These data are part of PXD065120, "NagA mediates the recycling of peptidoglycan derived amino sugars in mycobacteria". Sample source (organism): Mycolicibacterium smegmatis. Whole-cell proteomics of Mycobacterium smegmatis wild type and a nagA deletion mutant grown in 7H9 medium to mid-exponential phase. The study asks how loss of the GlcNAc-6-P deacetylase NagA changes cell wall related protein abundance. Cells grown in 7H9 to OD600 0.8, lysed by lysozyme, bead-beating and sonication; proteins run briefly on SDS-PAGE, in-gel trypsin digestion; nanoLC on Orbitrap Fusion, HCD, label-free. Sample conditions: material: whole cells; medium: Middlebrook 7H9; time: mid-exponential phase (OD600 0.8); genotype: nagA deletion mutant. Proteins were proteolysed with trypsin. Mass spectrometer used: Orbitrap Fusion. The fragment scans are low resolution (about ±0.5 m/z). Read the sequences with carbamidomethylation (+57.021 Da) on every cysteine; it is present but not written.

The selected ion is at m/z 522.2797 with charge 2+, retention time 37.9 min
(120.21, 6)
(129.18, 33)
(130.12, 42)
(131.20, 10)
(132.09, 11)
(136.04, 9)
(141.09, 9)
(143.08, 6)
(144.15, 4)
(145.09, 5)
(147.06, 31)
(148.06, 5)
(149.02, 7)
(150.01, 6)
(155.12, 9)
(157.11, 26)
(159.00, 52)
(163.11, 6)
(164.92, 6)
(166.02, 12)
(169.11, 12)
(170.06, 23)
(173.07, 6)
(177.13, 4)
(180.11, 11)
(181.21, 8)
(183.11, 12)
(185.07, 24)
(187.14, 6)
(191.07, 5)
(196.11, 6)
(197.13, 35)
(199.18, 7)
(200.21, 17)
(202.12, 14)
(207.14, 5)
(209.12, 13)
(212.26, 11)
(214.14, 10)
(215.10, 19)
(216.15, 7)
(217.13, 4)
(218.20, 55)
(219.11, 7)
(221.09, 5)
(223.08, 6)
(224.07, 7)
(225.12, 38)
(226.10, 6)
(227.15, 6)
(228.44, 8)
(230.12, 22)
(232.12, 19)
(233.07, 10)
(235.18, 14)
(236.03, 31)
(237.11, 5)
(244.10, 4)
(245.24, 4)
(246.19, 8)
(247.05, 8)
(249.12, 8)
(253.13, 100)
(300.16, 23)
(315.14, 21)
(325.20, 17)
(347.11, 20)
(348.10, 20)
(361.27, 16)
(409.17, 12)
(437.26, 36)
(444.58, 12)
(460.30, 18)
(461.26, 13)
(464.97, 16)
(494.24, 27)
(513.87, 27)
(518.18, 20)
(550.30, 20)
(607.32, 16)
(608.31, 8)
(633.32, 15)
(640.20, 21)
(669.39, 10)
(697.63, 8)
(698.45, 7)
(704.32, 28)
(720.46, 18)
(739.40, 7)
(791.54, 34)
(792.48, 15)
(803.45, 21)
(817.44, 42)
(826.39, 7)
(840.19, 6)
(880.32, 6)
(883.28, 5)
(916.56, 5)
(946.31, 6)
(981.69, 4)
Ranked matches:
1) DHALIFEAK 99%
Formula: C48H74N12O14; Monoisotopic mass: 1042.5447 Da; Error: +0.1 ppm; Bond coverage: 8 of 8; Taxon: Mycolicibacterium smegmatis
Peaks accounted for:
* 147.06 = y1
* 218.20 = y2
* 347.11 = y3
* 494.24 = y4
* 607.32 = y5
* 720.46 = y6
* 791.54 = y7
* 464.97 = y8^2+
* 253.13 = b2
* 437.26 = b4
* 550.30 = b5
* 826.39 = b7
* 129.18 = y1-H2O
* 130.12 = y1-NH3
* 200.21 = y2-H2O
* 235.18 = b2-H2O
* 225.12 = a2
* 669.39 = a6
* 120.21 = imm(F)
* 608.31 = y5 13C
* 792.48 = y7 13C